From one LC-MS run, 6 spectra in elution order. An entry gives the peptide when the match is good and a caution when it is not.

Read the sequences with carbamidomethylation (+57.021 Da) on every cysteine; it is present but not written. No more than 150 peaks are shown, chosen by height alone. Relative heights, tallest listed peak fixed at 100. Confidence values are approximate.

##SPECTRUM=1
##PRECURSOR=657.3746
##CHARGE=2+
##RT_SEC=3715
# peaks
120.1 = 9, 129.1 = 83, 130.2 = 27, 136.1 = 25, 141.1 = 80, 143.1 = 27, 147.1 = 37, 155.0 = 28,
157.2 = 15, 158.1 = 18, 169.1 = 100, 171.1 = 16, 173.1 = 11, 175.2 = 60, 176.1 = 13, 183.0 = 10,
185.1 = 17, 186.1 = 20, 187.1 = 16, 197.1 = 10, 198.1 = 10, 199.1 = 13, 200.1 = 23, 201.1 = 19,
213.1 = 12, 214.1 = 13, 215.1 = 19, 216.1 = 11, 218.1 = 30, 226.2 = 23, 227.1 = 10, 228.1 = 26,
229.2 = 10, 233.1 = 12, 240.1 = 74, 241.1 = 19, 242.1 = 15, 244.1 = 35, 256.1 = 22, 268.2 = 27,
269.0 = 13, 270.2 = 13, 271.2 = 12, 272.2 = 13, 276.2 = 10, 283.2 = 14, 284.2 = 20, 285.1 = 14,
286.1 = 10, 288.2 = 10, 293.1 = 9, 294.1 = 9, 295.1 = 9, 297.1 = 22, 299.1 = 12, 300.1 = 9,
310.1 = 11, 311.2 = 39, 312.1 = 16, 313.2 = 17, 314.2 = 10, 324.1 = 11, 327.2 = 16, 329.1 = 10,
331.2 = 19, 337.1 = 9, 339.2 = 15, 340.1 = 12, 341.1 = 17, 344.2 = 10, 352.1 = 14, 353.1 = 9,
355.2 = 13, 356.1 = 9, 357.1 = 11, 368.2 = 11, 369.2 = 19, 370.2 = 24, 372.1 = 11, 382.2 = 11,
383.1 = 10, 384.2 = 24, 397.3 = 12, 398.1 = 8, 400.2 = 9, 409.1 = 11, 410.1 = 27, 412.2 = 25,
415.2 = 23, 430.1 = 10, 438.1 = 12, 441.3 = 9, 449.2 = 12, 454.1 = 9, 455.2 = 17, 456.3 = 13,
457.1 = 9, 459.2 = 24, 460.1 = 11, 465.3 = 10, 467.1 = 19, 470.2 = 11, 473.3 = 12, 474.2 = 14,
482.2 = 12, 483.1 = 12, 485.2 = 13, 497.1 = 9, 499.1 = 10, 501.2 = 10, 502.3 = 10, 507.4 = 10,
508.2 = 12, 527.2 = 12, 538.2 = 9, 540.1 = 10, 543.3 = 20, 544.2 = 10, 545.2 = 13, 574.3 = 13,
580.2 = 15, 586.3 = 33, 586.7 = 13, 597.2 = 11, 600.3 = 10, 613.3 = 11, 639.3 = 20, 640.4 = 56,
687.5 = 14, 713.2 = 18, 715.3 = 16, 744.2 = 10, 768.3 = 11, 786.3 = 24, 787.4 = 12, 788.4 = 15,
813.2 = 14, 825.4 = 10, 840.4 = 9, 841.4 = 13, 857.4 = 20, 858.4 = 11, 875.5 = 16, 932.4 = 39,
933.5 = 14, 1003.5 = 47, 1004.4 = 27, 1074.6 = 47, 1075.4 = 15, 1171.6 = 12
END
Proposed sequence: AAPAAGSTLDKIAK [99%]
Elemental formula: C57H100N16O19 | Share of listed intensity explained: 24% | Precursor neutral mass: 1312.735 Da
Fragment ions: 129.1 -> y1-H2O | 143.1 -> b2 | 147.1 -> y1 | 200.1 -> y2-H2O | 218.1 -> y2 | 240.1 -> b3 | 283.2 -> a4 | 311.2 -> b4 | 331.2 -> y3 | 382.2 -> b5 | 441.3 -> y4-H2O | 574.3 -> y5 | 586.3 -> y12(2+) | 687.5 -> y6 | 788.4 -> y7 | 875.5 -> y8 | 932.4 -> y9 | 933.5 -> y9 isotope | 1003.5 -> y10 | 1004.4 -> y10 isotope | 1074.6 -> y11 | 1075.4 -> y11 isotope | 1171.6 -> y12

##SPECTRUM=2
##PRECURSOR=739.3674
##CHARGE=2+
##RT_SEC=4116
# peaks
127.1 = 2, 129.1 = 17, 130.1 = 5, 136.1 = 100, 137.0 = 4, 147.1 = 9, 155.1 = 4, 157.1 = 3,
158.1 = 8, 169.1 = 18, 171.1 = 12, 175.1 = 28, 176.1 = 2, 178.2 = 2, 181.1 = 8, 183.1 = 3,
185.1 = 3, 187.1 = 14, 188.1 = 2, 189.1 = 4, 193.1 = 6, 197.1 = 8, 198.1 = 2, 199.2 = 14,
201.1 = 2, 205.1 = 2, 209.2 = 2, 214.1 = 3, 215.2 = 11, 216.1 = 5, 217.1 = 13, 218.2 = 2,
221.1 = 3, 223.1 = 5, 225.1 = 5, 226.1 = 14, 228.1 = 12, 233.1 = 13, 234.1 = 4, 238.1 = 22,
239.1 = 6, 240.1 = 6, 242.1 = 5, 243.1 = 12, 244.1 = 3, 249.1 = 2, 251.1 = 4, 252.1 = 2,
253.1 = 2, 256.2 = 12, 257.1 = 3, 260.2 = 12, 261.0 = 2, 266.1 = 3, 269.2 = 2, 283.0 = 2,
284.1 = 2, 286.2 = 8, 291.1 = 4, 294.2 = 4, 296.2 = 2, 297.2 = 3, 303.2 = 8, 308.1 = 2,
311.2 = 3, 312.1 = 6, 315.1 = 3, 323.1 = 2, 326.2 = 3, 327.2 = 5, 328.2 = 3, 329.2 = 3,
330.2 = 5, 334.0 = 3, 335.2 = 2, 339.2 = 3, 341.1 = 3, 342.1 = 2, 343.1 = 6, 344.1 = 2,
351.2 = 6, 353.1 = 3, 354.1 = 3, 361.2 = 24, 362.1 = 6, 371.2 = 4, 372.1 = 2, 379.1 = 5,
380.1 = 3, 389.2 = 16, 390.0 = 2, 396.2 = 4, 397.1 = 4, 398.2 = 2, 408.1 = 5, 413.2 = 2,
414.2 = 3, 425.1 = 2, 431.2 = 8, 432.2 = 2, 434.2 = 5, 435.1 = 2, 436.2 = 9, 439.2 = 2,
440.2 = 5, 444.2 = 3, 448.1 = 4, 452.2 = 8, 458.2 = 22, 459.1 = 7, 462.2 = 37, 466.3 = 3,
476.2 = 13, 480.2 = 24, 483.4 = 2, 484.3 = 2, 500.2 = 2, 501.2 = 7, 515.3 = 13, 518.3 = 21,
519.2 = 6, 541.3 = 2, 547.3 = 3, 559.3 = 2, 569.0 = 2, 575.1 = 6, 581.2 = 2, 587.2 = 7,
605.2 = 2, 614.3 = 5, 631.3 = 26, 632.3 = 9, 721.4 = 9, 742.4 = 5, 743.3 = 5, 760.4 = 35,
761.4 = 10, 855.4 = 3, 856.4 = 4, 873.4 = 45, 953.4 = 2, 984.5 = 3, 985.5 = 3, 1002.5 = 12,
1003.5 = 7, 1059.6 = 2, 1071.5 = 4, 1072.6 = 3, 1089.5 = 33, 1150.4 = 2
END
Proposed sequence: AN[Ammonia-loss]GYSELEISQKR [70%]
Precursor neutral mass: 1476.720 Da
Fragment ions: 136.1 -> imm. Y | 157.1 -> y1-H2O | 158.1 -> y1-NH3 | 169.1 -> b2 | 175.1 -> y1 | 226.1 -> b3 | 286.2 -> y2-NH3 | 303.2 -> y2 | 361.2 -> a4 | 389.2 -> b4 | 390.0 -> b4 isotope | 414.2 -> y3-NH3 | 431.2 -> y3 | 432.2 -> y3 isotope | 458.2 -> b5-H2O | 476.2 -> b5 | 501.2 -> y4-NH3 | 518.3 -> y4 | 519.2 -> y4 isotope | 587.2 -> b6-H2O | 605.2 -> b6 | 631.3 -> y5 | 632.3 -> y5 isotope | 742.4 -> y6-H2O | 760.4 -> y6 | 761.4 -> y6 isotope | 873.4 -> y7 | 984.5 -> y8-H2O | 985.5 -> y8-NH3 | 1002.5 -> y8 | 1003.5 -> y8 isotope | 1089.5 -> y9

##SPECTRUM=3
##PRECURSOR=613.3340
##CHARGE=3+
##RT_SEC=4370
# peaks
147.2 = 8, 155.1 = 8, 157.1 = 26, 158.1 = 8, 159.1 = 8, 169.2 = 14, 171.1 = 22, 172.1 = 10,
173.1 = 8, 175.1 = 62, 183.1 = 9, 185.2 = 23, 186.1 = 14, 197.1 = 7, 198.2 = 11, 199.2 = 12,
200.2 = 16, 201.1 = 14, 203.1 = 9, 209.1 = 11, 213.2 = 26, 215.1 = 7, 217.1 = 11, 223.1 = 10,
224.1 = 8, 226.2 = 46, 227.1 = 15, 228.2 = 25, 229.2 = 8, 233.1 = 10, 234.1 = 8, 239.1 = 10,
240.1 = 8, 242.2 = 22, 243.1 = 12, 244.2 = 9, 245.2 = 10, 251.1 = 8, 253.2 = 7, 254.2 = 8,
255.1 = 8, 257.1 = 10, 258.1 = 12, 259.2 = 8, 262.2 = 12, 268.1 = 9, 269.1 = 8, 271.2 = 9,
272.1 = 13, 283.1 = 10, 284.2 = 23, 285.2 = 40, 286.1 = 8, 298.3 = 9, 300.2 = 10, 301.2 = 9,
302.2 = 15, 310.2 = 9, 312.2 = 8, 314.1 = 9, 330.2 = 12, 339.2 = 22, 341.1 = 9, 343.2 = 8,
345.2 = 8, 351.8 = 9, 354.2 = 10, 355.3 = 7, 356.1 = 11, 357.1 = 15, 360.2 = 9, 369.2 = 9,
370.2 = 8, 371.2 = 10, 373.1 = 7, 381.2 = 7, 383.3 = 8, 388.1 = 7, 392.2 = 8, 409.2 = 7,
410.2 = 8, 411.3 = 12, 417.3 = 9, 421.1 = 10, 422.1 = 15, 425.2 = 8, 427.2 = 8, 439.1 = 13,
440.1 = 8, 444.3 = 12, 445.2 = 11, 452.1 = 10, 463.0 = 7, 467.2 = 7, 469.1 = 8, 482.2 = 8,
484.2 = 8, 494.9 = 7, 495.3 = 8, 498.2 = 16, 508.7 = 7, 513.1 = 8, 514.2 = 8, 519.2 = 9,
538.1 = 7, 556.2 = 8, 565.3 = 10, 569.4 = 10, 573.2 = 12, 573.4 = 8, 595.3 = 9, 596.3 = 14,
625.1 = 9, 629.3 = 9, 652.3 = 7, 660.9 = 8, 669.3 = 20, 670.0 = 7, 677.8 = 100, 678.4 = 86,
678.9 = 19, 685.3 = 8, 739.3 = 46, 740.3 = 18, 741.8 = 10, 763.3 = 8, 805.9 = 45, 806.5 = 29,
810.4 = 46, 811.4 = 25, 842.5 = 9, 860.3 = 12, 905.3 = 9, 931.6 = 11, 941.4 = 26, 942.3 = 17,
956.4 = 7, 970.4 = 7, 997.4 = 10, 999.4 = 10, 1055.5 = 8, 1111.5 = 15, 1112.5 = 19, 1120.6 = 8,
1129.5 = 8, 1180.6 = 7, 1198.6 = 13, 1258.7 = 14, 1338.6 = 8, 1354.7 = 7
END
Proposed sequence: [Carbamyl]-ALGAKPQINAEEEIRR [85%]
Elemental formula: C77H132N26O26 | Share of listed intensity explained: 20% | Precursor neutral mass: 1836.980 Da
Fragment ions: 175.1 -> y1 | 200.2 -> a2 | 228.2 -> b2 | 257.1 -> a3 | 285.2 -> b3 | 356.1 -> b4 | 427.2 -> y3-NH3 | 444.3 -> y3 | 467.2 -> b5-NH3 | 484.2 -> b5 | 508.7 -> y8(2+) | 565.3 -> y9(2+) | 573.2 -> y4 | 629.3 -> y10(2+) | 677.8 -> y11(2+) | 685.3 -> y5-NH3 | 805.9 -> y14(2+) | 1129.5 -> y9 | 1354.7 -> y11

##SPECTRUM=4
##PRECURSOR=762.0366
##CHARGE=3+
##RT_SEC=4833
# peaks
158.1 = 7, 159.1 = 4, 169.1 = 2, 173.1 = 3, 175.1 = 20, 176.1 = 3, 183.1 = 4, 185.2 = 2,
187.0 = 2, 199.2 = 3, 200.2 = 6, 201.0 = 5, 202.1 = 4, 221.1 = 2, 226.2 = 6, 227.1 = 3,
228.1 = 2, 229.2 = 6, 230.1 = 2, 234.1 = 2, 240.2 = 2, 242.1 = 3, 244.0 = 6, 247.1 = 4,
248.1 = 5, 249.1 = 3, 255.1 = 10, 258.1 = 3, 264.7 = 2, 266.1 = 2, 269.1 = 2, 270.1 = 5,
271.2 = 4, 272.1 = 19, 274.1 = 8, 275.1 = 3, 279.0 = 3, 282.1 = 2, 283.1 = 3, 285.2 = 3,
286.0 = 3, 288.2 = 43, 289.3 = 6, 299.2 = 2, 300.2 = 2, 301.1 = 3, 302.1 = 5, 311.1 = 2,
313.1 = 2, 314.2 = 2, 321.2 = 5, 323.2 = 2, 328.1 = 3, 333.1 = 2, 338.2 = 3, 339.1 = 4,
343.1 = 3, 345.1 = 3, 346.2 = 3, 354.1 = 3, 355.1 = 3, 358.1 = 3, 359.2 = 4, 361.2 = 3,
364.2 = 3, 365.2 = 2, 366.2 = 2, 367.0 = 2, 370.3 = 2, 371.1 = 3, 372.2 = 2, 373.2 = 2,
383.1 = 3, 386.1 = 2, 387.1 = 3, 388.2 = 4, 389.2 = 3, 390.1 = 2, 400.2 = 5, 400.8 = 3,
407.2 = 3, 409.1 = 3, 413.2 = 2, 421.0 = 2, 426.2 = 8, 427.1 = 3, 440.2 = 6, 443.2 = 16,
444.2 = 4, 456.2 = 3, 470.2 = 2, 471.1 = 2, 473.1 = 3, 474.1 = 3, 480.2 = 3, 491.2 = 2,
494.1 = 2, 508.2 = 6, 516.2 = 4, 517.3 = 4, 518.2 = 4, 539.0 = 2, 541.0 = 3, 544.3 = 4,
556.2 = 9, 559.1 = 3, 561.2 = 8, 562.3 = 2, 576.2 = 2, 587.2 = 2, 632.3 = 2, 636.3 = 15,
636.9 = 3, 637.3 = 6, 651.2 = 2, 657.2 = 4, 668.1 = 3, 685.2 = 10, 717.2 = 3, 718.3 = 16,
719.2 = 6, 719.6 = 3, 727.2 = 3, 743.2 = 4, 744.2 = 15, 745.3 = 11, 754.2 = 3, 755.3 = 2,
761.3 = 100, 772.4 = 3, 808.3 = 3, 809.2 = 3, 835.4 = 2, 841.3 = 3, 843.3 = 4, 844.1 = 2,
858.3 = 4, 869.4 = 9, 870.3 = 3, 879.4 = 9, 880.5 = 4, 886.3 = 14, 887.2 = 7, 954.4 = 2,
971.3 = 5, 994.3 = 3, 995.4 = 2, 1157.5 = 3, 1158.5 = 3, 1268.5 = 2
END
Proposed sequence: [Carbamyl]-RQDIESNLQYDAGDKGIYR [90%]
Elemental formula: C96H150N30O35 | Share of listed intensity explained: 21% | Precursor neutral mass: 2283.088 Da
Fragment ions: 175.1 -> y1 | 200.2 -> b1 | 226.2 -> y3(2+) | 328.1 -> b2 | 338.2 -> y2 | 440.2 -> y8(2+) | 443.2 -> b3 | 444.2 -> b3 isotope | 508.2 -> y4 | 556.2 -> b4 | 636.3 -> y5 | 657.2 -> a5 | 685.2 -> b5 | 808.3 -> y7 | 858.3 -> a7 | 869.4 -> b7-NH3 | 870.3 -> b7-NH3 isotope | 879.4 -> y8 | 880.5 -> y8 isotope | 886.3 -> b7 | 887.2 -> b7 isotope | 1157.5 -> y10

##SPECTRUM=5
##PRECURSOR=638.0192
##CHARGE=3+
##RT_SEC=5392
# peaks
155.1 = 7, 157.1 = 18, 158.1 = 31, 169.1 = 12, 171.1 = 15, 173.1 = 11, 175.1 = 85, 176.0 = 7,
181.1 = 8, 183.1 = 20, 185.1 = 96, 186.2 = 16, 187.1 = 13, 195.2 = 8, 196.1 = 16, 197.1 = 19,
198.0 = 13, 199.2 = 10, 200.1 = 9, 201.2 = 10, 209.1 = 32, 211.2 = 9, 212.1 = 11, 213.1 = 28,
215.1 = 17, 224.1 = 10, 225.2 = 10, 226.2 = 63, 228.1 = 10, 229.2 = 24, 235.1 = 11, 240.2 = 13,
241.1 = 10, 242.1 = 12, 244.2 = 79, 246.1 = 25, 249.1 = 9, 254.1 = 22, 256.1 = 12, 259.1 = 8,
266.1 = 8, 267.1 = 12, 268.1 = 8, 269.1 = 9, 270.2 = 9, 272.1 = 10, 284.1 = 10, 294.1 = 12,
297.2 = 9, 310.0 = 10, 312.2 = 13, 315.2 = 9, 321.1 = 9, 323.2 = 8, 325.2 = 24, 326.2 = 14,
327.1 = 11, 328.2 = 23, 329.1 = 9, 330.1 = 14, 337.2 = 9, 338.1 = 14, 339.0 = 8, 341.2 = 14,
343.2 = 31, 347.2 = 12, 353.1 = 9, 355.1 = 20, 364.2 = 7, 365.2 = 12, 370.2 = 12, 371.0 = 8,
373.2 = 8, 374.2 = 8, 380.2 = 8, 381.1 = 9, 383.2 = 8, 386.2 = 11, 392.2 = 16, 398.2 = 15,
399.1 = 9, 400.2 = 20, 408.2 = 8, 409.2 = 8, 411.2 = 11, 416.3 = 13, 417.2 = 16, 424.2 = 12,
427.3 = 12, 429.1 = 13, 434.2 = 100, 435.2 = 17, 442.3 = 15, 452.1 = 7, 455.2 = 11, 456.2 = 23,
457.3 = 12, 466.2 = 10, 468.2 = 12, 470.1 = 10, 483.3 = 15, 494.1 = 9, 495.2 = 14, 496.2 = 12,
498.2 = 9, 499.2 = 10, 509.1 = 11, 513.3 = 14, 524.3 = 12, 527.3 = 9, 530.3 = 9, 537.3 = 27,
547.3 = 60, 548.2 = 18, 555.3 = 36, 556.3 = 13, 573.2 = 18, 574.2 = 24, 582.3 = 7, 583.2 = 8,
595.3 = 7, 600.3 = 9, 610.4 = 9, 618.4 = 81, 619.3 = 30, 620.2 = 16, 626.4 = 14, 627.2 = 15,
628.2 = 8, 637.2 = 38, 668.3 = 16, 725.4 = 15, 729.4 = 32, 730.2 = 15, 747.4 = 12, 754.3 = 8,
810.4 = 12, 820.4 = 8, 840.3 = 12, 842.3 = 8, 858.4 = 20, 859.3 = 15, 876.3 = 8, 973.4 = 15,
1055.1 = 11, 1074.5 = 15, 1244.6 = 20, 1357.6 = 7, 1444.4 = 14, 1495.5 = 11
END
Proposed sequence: LVDKVIGITN[Ammonia-loss]EEAISTAR [70%]
Precursor neutral mass: 1911.036 Da
Fragment ions: 158.1 -> y1-NH3 | 175.1 -> y1 | 185.1 -> a2 | 213.1 -> b2 | 246.1 -> y2 | 328.2 -> b3 | 330.1 -> y3-NH3 | 347.2 -> y3 | 374.2 -> y7(2+) | 417.2 -> y4-NH3 | 434.2 -> y4 | 435.2 -> y4 isotope | 456.2 -> b4 | 527.3 -> a5 | 530.3 -> y5-NH3 | 547.3 -> y5 | 548.2 -> y5 isotope | 555.3 -> b5 | 556.3 -> b5 isotope | 583.2 -> b11(2+) | 600.3 -> y6-H2O or y17(3+) | 618.4 -> y6 | 619.3 -> y6 isotope | 668.3 -> b6 | 725.4 -> b7 | 729.4 -> y14(2+) | 747.4 -> y7 | 858.4 -> y8-H2O | 973.4 -> y9 | 1074.5 -> y10 | 1244.6 -> y12 | 1357.6 -> y13

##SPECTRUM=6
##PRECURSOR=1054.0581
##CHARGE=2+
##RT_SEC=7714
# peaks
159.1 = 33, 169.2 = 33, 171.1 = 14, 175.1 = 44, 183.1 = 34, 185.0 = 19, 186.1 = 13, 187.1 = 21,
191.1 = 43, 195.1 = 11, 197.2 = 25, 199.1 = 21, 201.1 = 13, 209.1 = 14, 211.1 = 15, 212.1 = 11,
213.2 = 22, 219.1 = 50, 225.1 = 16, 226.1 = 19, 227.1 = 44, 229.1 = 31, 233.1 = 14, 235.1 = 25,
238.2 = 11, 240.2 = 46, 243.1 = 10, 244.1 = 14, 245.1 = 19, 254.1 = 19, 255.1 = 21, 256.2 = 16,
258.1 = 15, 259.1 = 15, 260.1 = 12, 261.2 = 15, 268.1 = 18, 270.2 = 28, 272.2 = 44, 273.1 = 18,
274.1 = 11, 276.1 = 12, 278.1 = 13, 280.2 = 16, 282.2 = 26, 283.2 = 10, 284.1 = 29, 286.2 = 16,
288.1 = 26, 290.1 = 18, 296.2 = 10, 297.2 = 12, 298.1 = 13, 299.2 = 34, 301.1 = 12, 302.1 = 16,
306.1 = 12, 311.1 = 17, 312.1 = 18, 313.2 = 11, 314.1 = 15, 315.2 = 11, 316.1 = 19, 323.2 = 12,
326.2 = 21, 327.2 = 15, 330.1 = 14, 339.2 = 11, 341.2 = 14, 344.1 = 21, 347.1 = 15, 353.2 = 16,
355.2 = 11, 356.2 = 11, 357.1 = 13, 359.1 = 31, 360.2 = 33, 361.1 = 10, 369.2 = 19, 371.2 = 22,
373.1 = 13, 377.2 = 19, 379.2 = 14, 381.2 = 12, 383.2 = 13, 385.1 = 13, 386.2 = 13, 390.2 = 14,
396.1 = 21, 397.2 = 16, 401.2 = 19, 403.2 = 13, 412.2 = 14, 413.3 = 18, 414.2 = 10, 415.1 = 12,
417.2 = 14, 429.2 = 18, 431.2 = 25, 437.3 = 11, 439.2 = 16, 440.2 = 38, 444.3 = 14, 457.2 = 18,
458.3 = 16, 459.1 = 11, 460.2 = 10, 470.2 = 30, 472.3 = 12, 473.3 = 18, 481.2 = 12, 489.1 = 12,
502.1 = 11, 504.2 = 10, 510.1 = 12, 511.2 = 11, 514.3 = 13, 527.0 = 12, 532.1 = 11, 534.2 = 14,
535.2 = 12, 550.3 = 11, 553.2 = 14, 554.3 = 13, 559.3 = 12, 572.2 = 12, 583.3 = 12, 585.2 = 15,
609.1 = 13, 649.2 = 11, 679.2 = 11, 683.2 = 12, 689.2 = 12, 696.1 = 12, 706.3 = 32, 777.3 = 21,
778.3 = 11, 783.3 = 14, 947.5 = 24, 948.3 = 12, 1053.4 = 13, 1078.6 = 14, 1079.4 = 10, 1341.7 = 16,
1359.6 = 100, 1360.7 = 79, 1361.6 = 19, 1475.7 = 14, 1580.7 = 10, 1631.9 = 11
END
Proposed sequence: AFASVGVDPALMGIAPVYATR with an M+1 precursor [99%]
Elemental formula: C96H152N24O27S | Share of listed intensity explained: 22% | Precursor neutral mass: 2106.102 Da (M+1 peak)
Fragment ions: 175.1 -> y1 | 191.1 -> a2 | 201.1 -> b2-H2O | 219.1 -> b2 | 272.2 -> b3-H2O | 276.1 -> y2 | 290.1 -> b3 | 347.1 -> y3 | 359.1 -> b4-H2O | 377.2 -> b4 | 510.1 -> y4 | 706.3 -> y6 | 777.3 -> y7 | 778.3 -> y7 isotope | 947.5 -> y9 | 948.3 -> y9 isotope | 1078.6 -> y10 | 1359.6 -> y13 | 1360.7 -> y13 isotope

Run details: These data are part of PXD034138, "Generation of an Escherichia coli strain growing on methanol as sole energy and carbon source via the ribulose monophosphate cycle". The specimen is from Escherichia coli. The study compares the proteome of an ancestral methanol-dependent Escherichia coli strain (BW25113 ΔfrmA ΔtpiA expressing mdh, hps and phi) grown on methanol plus pyruvate with that of an evolved synthetic methylotroph grown on methanol alone. Five biological replicate cultures per strain were harvested at mid-exponential phase and analysed by label-free proteomics. Recorded for this sample: material: cells. Digestion enzyme: trypsin. Instrument = Orbitrap Fusion Lumos. Low-resolution MS/MS; allow 0.5 m/z on fragment masses.